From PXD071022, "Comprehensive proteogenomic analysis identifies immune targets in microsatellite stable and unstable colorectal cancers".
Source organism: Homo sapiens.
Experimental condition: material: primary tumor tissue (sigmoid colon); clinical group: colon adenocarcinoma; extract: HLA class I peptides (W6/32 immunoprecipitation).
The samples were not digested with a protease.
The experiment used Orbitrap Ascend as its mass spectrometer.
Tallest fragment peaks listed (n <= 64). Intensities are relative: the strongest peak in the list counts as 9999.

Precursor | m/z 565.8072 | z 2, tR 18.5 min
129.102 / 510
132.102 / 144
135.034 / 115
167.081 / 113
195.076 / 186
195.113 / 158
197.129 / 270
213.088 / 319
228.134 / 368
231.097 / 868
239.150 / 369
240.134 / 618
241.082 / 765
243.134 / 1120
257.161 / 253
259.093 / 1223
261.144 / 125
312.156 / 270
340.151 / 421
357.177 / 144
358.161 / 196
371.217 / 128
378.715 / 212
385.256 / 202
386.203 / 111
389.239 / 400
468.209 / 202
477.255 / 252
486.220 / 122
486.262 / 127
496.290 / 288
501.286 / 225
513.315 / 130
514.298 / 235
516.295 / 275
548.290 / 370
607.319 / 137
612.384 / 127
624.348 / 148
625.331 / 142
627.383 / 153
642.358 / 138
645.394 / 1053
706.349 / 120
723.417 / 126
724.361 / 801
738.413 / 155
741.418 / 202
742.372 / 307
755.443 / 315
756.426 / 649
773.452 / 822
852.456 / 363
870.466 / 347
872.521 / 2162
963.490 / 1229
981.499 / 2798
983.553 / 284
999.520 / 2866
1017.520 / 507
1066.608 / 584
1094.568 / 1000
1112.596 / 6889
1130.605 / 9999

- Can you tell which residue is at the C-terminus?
  It is leucine or isoleucine (L/I).

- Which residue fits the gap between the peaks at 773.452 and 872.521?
  The gap equals 99.069 and corresponds to valine (V), which has a residue mass of 99.068.

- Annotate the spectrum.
  * 132.102 = y1
* 228.134 = int VQ
* 231.097 = a2
* 241.082 = b2-H2O
* 243.134 = y2-H2O
* 257.161 = int QK
* 259.093 = b2
* 261.144 = y2
* 340.151 = b3-H2O
* 357.177 = int EVQ
* 358.161 = b3
* 378.715 = y6-NH3^2
* 385.256 = int KQK
* 386.203 = int QKE
* 389.239 = y3
* 468.209 = b4-H2O
* 486.220 = b4
* 501.286 = y8^2
* 513.315 = int QKQK
* 514.298 = int KQKE
* 627.383 = y5-H2O
* 645.394 = y5
* 724.361 = b6-H2O
* 742.372 = b6
* 755.443 = y6-H2O
* 756.426 = y6-NH3
* 773.452 = y6
* 852.456 = b7-H2O
* 870.466 = b7
* 872.521 = y7
* 981.499 = b8-H2O
* 983.553 = y8-H2O
* 999.520 = b8
* 1130.605 = prec

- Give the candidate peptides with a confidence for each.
  EEVQKQKEL 99%

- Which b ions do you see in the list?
  b2, b3, b4, b6, b7 and b8.